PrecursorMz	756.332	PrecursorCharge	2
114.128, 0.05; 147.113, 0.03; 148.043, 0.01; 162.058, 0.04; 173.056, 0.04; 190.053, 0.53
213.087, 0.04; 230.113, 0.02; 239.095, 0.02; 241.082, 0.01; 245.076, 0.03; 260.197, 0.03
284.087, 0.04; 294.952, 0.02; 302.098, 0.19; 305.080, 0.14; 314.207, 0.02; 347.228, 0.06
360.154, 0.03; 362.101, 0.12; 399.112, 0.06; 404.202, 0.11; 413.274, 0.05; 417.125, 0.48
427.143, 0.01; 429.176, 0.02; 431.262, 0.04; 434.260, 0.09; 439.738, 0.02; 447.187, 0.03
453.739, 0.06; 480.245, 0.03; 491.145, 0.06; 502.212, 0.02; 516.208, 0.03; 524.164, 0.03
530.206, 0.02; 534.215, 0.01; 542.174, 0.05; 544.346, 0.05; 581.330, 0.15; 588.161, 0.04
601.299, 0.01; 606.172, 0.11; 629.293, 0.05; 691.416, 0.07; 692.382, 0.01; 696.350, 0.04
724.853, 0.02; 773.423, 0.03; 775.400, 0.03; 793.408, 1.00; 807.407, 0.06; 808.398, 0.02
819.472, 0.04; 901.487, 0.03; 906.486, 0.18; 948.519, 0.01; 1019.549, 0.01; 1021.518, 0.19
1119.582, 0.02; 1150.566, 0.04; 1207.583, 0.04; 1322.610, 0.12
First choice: [Acetyl]-M[Oxidation]DGEDIPDFSSLK
P(correct): 99%
Modifications: acetylation on the N-terminus and oxidation on M1; Elemental formula: C64H98N14O26S; Matched intensity: 79%; Observed mass: 1510.649 Da
Identified fragments:
114.128, 0.05 = ?; 147.113, 0.03 = y1; 148.043, 0.01 = ?; 162.058, 0.04 = a1; 173.056, 0.04 = DG internal; 190.053, 0.53 = b1
213.087, 0.04 = PD internal; 230.113, 0.02 = ?; 239.095, 0.02 = ?; 241.082, 0.01 = b2-CH4SO; 245.076, 0.03 = ED internal; 260.197, 0.03 = y2
284.087, 0.04 = DGE-H2O internal; 294.952, 0.02 = ?; 302.098, 0.19 = DGE internal; 305.080, 0.14 = b2; 314.207, 0.02 = ?; 347.228, 0.06 = y3
360.154, 0.03 = PDF internal; 362.101, 0.12 = b3; 399.112, 0.06 = ?; 404.202, 0.11 = ?; 413.274, 0.05 = ?; 417.125, 0.48 = DGED internal
427.143, 0.01 = b4-CH4SO; 429.176, 0.02 = ?; 431.262, 0.04 = ?; 434.260, 0.09 = y4; 439.738, 0.02 = ?; 447.187, 0.03 = PDFS internal
453.739, 0.06 = ?; 480.245, 0.03 = ?; 491.145, 0.06 = b4; 502.212, 0.02 = ?; 516.208, 0.03 = ?; 524.164, 0.03 = ?
530.206, 0.02 = ?; 534.215, 0.01 = PDFSS internal; 542.174, 0.05 = b5-CH4SO; 544.346, 0.05 = ?; 581.330, 0.15 = y5; 588.161, 0.04 = b5-H2O
601.299, 0.01 = ?; 606.172, 0.11 = b5; 629.293, 0.05 = ?; 691.416, 0.07 = ?; 692.382, 0.01 = ?; 696.350, 0.04 = y6
724.853, 0.02 = ?; 773.423, 0.03 = ?; 775.400, 0.03 = y7-H2O; 793.408, 1.00 = y7; 807.407, 0.06 = ?; 808.398, 0.02 = ?
819.472, 0.04 = ?; 901.487, 0.03 = ?; 906.486, 0.18 = y8; 948.519, 0.01 = ?; 1019.549, 0.01 = ?; 1021.518, 0.19 = y9
1119.582, 0.02 = ?; 1150.566, 0.04 = y10; 1207.583, 0.04 = y11; 1322.610, 0.12 = y12

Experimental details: Sample origin: Homo sapiens. Proteins were proteolysed with trypsin. Fragmentation was done with HCD.